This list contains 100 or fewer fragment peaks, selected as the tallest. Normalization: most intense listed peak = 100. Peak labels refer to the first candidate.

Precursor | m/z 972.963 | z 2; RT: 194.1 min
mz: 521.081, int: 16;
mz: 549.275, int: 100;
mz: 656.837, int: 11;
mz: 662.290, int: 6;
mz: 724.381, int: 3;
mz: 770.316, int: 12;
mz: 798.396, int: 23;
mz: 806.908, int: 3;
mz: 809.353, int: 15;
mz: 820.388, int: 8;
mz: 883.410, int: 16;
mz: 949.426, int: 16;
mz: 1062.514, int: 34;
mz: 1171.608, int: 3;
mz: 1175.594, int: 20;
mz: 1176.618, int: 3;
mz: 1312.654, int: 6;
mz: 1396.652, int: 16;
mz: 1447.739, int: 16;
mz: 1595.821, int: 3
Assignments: y4 = 549.275, y7 = 820.388, y8 = 949.426, y9 = 1062.514, y10 = 1175.594, y11 = 1312.654, y11(2+) = 656.837, y13 = 1595.821, y13(2+) = 798.396, b6 = 770.316, b7 = 883.410, b12 = 1396.652
Top hit: DYAPWHIIEGVDPNYR - 90%
Mods: none
Monoisotopic mass: 1943.9166 Da
Matched intensity: 80%
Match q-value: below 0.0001
Observed mass: 1943.911 Da
Residues whose order the peaks leave open: D1-A3, P4-W5, G10-D12, P13-R16

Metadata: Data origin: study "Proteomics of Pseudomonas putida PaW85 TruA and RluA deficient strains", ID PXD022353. The sample derives from Pseudomonas putida KT2440. Conditions of this sample: strain: PaW85 (KT2440 isogenic); material: whole cells; genotype: wild type; medium: M9 glucose + casamino acids; time: mid-log phase. Digestion protease: trypsin. MS/MS acquired on LTQ Orbitrap XL.